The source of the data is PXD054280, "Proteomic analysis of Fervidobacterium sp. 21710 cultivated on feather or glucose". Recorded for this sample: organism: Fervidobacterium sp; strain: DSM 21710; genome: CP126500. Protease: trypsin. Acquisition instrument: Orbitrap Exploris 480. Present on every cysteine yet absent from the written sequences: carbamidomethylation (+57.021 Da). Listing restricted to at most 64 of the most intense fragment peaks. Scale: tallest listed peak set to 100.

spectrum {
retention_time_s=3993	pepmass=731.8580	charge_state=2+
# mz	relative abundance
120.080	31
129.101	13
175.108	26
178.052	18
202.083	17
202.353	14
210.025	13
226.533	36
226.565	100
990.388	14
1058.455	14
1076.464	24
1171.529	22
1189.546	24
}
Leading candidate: NSFGFGGHNASLVVG - fairly high, 90%
Mods: none | Intensity explained: 43%
Labelled peaks: 120.080 is Imm-F, 175.108 is y2, 202.083 is b2, 1058.455 is b11-H2O, 1076.464 is b11, 1171.529 is b12-H2O, 1189.546 is b12